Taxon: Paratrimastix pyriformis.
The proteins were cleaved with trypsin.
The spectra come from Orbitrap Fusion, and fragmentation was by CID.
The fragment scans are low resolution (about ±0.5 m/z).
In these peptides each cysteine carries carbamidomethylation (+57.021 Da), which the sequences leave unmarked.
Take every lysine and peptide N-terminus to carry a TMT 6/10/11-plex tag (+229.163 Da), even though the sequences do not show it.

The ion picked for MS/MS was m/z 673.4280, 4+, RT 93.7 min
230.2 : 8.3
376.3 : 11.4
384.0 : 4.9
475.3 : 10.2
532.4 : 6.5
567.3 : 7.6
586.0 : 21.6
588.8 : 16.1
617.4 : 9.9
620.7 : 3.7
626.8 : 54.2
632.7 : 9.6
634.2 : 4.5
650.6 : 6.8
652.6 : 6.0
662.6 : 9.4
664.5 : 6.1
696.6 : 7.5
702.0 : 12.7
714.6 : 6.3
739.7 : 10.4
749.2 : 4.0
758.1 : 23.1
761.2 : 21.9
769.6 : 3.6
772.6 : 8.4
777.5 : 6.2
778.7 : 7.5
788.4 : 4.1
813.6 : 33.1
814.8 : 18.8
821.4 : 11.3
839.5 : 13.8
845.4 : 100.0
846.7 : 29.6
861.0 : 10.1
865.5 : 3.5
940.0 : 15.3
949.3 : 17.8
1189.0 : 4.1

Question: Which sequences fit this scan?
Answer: {"VVRPIPATISQEKPQLVK": "firm, 99%"}

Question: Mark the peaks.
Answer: 626.8 [b13+++], 813.6 [y5+], 758.1 [y9++], 761.2 [b12++], 586.0 [y6++], 814.8 [y10++], 949.3 [y13++], 588.8 [b9++ or y3+], 940.0 [b13++ or y13-H2O++], 702.0 [b15+++], 376.3 [y1+], 739.7 [b16+++], 475.3 [y2+], 632.7 [b10++], 772.6 [b17+++], 567.3 [b3-NH3+], 696.6 [b11++], 650.6 [y7++], 532.4 [b8++], 714.6 [y8++], 777.5 [b5-NH3+], 664.5 [b4-NH3+], 788.4 [y17+++], 865.5 [y11++]